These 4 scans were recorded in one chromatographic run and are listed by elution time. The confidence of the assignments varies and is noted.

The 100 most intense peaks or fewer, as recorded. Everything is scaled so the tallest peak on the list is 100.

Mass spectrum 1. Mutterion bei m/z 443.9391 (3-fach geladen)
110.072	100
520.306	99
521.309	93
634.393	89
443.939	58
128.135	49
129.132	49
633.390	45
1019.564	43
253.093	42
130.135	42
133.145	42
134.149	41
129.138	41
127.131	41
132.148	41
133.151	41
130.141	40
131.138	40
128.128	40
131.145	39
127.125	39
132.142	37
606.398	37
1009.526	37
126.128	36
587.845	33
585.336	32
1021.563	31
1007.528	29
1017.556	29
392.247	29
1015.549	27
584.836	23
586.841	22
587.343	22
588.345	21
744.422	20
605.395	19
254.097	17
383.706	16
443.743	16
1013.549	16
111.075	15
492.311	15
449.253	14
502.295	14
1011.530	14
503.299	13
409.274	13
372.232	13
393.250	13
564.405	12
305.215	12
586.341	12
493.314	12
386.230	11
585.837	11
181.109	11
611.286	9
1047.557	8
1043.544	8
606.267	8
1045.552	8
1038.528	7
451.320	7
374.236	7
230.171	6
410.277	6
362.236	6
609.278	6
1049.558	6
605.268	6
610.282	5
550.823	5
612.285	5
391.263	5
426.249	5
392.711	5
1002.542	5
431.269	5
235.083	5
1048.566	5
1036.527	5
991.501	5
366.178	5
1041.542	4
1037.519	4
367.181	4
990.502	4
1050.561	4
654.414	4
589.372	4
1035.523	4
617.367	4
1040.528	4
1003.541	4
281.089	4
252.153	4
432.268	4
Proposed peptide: (+304.21)-GASVM(+15.99)LK(+304.21) [0.25]
Observed mass: 1328.795 Da
What each peak is: 126.128 [reporter]; 127.125 [reporter]; 127.131 [reporter]; 128.128 [reporter]; 128.135 [reporter]; 129.132 [reporter]; 129.138 [reporter]; 130.135 [reporter]; 130.141 [reporter]; 131.138 [reporter]; 131.145 [reporter]; 132.142 [reporter]; 132.148 [reporter]; 133.145 [reporter]; 133.151 [reporter]; 134.149 [reporter]; 305.215 [tag ion]; 362.236 [b1]; 443.939 [p^3+]; 451.320 [y1]; 492.311 [a3]; 502.295 [b3-H2O]; 520.306 [b3]; 564.405 [y2]

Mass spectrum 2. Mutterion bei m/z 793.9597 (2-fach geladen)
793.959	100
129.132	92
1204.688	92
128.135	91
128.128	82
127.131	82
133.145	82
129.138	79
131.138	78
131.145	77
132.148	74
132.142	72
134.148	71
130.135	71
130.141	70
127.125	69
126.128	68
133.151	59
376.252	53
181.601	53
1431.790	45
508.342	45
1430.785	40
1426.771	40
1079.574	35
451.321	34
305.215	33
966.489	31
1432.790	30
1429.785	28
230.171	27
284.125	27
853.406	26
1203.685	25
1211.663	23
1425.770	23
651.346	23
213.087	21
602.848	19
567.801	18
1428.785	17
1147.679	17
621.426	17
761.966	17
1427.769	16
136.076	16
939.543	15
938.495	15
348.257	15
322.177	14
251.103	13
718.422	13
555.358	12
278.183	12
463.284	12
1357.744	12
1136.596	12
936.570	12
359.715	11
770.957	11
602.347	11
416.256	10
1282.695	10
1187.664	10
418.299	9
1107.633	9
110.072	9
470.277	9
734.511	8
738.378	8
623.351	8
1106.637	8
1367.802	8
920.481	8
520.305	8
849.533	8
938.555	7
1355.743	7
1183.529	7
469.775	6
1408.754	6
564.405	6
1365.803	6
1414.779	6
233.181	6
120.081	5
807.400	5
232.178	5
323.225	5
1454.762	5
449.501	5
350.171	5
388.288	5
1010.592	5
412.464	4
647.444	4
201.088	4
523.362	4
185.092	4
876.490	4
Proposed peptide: (+304.21)-ASGMSS(+27.99)LLGK(+304.21) [0.90]
Error: +3.4 ppm
Explained intensity: 66%
Protein: Craniofacial development protein 1 (Cfdp1, O88271)
Protein positions: 217-226
Organism: Mus musculus
Observed mass: 1585.905 Da
Residues the ladder does not order: none
What each peak is: 126.128 [reporter]; 127.125 [reporter]; 127.131 [reporter]; 128.128 [reporter]; 128.135 [reporter]; 129.132 [reporter]; 129.138 [reporter]; 130.135 [reporter]; 130.141 [reporter]; 131.138 [reporter]; 131.145 [reporter]; 132.142 [reporter]; 132.148 [reporter]; 133.145 [reporter]; 133.151 [reporter]; 134.148 [reporter]; 305.215 [tag ion]; 348.257 [a1]; 376.252 [b1]; 451.321 [y1]; 463.284 [b2]; 508.342 [y2]; 520.305 [b3]; 621.426 [y3]; 623.351 [a4]; 651.346 [b4]; 734.511 [y4]; 738.378 [b5]; 793.959 [p^2+]; 849.533 [y5]; 853.406 [b6]; 936.570 [y6]; 938.495 [a7]; 966.489 [b7]; 1079.574 [b8]; 1136.596 [b9]; 1211.663 [y9]

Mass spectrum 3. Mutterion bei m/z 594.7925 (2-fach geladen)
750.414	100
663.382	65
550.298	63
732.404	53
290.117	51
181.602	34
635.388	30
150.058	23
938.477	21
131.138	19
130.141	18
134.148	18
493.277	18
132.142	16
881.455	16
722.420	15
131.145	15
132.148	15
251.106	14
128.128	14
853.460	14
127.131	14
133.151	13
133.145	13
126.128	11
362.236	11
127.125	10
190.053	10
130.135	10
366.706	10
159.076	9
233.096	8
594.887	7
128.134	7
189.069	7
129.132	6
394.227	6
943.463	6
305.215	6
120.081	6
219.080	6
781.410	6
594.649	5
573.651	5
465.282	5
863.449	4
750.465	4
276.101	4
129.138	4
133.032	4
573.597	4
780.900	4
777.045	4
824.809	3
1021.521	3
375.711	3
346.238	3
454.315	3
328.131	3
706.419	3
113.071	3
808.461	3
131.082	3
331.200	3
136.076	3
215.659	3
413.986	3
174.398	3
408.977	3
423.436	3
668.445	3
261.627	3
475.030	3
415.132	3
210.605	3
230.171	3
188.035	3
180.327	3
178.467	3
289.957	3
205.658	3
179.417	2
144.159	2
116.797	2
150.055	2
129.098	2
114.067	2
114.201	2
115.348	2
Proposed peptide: (+304.21)-GMGLSMGTM [0.99]
Error: +2.6 ppm
Explained intensity: 78%
Protein: Proteasome subunit beta type-5 (Psmb5, O55234)
Protein positions: 151-159
Organism: Mus musculus
Observed mass: 1187.570 Da
Residues the ladder does not order: none
What each peak is: 126.128 [reporter]; 127.125 [reporter]; 127.131 [reporter]; 128.128 [reporter]; 128.134 [reporter]; 129.132 [reporter]; 129.138 [reporter]; 130.135 [reporter]; 130.141 [reporter]; 131.082 [int(GT-CO)]; 131.138 [reporter]; 131.145 [reporter]; 132.142 [reporter]; 132.148 [reporter]; 133.145 [reporter]; 133.151 [reporter]; 134.148 [reporter]; 150.058 [y1]; 159.076 [int(GT)]; 189.069 [int(MG)]; 219.080 [int(SM)]; 233.096 [y2-H2O]; 251.106 [y2]; 276.101 [int(SMG)]; 290.117 [y3-H2O]; 305.215 [tag ion]; 362.236 [b1]; 465.282 [a2]; 493.277 [b2]; 550.298 [b3]; 635.388 [a4]; 663.382 [b4]; 722.420 [a5]; 732.404 [b5-H2O]; 750.414 [b5]; 853.460 [a6]; 863.449 [b6-H2O]; 881.455 [b6]; 938.477 [b7]; 1021.521 [b8-H2O]

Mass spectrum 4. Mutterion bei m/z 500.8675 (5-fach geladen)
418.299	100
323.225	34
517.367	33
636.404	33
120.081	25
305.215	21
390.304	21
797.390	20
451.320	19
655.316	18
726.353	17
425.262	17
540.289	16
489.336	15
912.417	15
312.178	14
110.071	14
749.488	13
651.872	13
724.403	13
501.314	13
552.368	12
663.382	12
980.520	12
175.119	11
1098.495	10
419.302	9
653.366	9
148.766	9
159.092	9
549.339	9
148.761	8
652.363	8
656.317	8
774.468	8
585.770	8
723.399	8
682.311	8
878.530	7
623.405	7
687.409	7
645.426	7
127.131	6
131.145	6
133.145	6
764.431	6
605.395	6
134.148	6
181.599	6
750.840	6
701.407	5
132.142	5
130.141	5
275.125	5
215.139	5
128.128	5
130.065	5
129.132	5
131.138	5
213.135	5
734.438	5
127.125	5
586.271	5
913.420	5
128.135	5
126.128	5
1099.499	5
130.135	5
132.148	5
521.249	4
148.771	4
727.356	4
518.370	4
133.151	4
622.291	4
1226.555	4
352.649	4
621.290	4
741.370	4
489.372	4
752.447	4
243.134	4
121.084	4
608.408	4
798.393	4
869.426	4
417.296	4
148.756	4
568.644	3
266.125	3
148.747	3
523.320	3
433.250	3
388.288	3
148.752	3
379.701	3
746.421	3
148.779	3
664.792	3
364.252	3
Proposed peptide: (+304.21)-LVQELLHHQWDAADDIHR [0.99]
Error: +2.7 ppm
Explained intensity: 56%
Protein: Steroid receptor RNA activator 1 (Sra1, Q80VJ2)
Protein positions: 150-167
Organism: Mus musculus
Observed mass: 2499.301 Da
Residues the ladder does not order: none
What each peak is: 110.071 [immonium H]; 126.128 [reporter]; 127.125 [reporter]; 127.131 [reporter]; 128.128 [reporter]; 128.135 [reporter]; 129.132 [reporter]; 130.135 [reporter]; 130.141 [reporter]; 131.138 [reporter]; 131.145 [reporter]; 132.142 [reporter]; 132.148 [reporter]; 133.145 [reporter]; 133.151 [reporter]; 134.148 [reporter]; 159.092 [immonium W]; 175.119 [y1]; 213.135 [y3^2+]; 215.139 [int(EL-CO)]; 243.134 [int(EL)]; 266.125 [int(HQ)]; 275.125 [int(HH)]; 305.215 [tag ion]; 312.178 [y2]; 390.304 [a1]; 418.299 [b1]; 419.302 [b1 isotope]; 425.262 [y3]; 489.372 [a2]; 517.367 [b2]; 518.370 [b2 isotope]; 540.289 [y4]; 568.644 [b11^3+]; 645.426 [b3]; 655.316 [y5]; 656.317 [y5 isotope]; 682.311 [y11^2+]; 726.353 [y6]; 727.356 [y6 isotope]; 750.840 [y12^2+]; 774.468 [b4]; 797.390 [y7]; 798.393 [y7 isotope]; 912.417 [y8]; 913.420 [y8 isotope]; 1098.495 [y9]; 1099.499 [y9 isotope]; 1226.555 [y10]

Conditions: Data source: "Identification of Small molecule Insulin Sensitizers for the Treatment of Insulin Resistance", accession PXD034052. Species of origin: Mus musculus. The sample: multiplex: pooled TMTpro-16plex channels of mixed experimental conditions. The digestion used trypsin. Instrument used: Orbitrap Eclipse. Fragmentation used: HCD.